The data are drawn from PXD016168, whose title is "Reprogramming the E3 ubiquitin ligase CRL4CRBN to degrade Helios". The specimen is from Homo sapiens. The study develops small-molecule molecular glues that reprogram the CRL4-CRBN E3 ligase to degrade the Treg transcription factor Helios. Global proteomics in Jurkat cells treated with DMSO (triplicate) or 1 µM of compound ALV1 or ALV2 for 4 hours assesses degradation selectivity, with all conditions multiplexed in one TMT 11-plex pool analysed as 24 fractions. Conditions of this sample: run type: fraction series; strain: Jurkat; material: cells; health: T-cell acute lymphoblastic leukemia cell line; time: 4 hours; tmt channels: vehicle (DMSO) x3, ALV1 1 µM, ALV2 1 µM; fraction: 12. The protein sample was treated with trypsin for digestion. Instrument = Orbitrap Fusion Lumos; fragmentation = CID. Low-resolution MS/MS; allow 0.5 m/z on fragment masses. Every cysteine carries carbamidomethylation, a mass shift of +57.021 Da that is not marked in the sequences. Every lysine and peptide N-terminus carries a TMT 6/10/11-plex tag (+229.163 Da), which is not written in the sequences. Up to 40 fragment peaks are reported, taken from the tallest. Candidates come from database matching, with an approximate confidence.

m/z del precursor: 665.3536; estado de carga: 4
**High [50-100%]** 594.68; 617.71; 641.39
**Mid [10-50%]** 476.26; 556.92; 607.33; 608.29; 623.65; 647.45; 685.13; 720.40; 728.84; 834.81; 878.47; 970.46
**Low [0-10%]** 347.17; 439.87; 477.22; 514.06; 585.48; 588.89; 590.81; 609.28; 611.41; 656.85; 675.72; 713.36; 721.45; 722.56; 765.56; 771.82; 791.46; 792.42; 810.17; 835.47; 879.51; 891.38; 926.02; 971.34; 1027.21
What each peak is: 347.17 y3 | 476.26 y4 | 607.33 y5 | 720.40 y6 | 791.46 y7 | 878.47 y8 | 439.87 y8++ | 617.71 y11++ | 713.36 b11++ | 834.81 b13++ | 556.92 b13+++ | 891.38 b14++ | 594.68 b14+++ | 623.65 b15+++ | 970.46 b16++ | 647.45 b16+++ | 685.13 b17+++ | 728.84 b18+++ | 477.22 y4 M+1 | 608.29 y5 M+1 | 721.45 y6 M+1 | 792.42 y7 M+1 | 879.51 y8 M+1
Interpretation: VLQHALAHEPVNELSALMEDGR
Confidence: 98%
Other possibilities: -
Precursor mass error: +2.1 ppm
Backbone bonds with an ion: 8 of 21
Neutral mass: 2657.385 Da
Residues the ladder does not order: V1-V11, N12-E13, D20-R22